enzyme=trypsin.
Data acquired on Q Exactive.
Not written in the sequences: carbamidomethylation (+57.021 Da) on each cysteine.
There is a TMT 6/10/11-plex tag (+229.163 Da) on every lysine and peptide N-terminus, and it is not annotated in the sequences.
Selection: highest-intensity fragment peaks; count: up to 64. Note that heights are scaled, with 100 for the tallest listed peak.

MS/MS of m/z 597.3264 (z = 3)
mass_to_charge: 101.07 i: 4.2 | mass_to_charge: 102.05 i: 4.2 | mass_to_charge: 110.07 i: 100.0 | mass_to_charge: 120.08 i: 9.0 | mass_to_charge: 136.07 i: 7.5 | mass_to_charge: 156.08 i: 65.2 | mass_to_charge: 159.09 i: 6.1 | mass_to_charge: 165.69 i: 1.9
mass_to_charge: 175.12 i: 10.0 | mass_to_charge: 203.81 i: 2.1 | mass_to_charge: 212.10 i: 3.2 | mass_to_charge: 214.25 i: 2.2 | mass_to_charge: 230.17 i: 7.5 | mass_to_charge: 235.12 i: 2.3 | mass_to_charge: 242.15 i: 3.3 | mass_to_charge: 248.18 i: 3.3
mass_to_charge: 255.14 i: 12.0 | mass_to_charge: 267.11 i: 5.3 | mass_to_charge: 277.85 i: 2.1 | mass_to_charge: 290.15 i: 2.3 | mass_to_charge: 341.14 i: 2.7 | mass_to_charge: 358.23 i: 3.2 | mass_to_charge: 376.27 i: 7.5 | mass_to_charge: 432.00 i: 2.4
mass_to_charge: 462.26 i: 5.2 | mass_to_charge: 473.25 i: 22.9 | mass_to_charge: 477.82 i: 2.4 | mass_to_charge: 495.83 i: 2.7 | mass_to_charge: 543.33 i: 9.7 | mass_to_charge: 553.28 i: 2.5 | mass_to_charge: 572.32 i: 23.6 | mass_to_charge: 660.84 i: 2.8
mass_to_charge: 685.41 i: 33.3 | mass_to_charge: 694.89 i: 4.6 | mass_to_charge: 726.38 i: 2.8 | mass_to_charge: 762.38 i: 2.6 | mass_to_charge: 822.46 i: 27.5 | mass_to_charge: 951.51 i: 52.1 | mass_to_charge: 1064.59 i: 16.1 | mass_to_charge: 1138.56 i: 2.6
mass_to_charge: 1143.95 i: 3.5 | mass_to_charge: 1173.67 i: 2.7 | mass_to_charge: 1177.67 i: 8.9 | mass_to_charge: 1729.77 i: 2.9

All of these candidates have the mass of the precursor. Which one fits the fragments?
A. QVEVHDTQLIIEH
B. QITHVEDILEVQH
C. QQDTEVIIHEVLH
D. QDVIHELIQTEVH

D.

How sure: very strong
Peak identities: 101.07 is imm(Q); 102.05 is imm(E); 110.07 is imm(H); 156.08 is y1; 230.17 is tag ion; 242.15 is internal-IQ; 255.14 is y2; 267.11 is internal-HE; 358.23 is b1; 473.25 is b2; 553.28 is y9^2; 572.32 is b3; 685.41 is b4; 694.89 is b10-H2O^2; 726.38 is y6; 822.46 is b5; 951.51 is b6; 1064.59 is b7; 1177.67 is b8